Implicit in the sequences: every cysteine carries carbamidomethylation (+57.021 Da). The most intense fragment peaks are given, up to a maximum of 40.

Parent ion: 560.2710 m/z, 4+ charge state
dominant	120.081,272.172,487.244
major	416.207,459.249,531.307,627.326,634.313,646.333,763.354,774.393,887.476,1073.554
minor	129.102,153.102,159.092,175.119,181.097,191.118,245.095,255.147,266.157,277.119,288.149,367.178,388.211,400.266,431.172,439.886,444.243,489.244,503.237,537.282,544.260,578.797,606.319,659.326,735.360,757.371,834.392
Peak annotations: 175.119 is y1+ +R | 272.172 is y2+ +P | 400.266 is y3+ +K | 531.307 is y4+ +M | 266.157 is y4++ | 646.333 is y5+ +D | 774.393 is y6+ +Q | 887.476 is y7+ +L | 444.243 is y7++ | 1073.554 is y8+ +W | 537.282 is y8++ | 659.326 is y10++ +PM[Oxidation] | 439.886 is y10+++ | 288.149 is b2+ +RM | 416.207 is b3+ +Q | 487.244 is b4+ +A | 634.313 is b5+ +F | 763.354 is b6+ +E | 834.392 is b7+ +A | 255.147 is y2-NH3+ | 757.371 is y6-NH3+ | 627.326 is y10-CH4SO++ | 388.211 is a3+ | 459.249 is a4+ | 606.319 is a5+ | 735.360 is a6+ | 245.095 is internal PM[Oxidation] | 277.119 is internal FE | 431.172 is internal PM[Oxidation]W | 544.260 is internal PM[Oxidation]WL | 120.081 is imm F | 159.092 is imm W
ID: RMQAFEASPM[Oxidation]WLQDMKPR [firm, 99%]
Molecular formula: C97H152N28O27S3
Theoretical neutral mass: 2237.0544 Da
Precursor mass error: +0.2 ppm
Share of listed intensity explained: 92%
Bonds covered: 15 of 17
Protein's organism: Homo sapiens
Observed mass: 2237.055 Da

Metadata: Organism of origin: Homo sapiens. Digestion of the proteins employed trypsin. MS2 fragmentation method: HCD.